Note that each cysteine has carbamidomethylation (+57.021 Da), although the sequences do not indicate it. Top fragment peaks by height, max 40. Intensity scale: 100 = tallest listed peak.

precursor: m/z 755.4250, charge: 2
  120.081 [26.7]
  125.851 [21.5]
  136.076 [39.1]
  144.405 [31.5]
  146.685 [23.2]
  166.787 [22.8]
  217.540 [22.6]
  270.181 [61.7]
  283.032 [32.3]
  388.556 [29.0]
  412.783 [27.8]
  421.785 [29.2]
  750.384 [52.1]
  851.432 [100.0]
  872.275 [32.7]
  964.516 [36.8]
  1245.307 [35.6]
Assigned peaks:
750.384 → y8
851.432 → y9 +T
964.516 → y10 +I
270.181 → b3 +GLV
120.081 → Imm-F
136.076 → Imm-Y
First choice: GLVYLITGGSGFLGR 90%
Monoisotopic mass: 1508.8351 Da | Precursor mass error: +0.2 ppm | Share of listed intensity explained: 51% | Cleavages seen: 4 of 14 | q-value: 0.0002 | Protein: Hydroxy-delta-5-steroid dehydrogenase, 3 beta- and steroid delta-isomerase (HSD3B7, A0A671Y9V7) | Protein's organism: Sparus aurata | Precursor neutral mass: 1508.835 Da | Order taken from the database: G1-V3, Y4-L5, G8-R15

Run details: The sample comes from Sparus aurata. The proteins underwent trypsin digestion. Spectra from Q Exactive.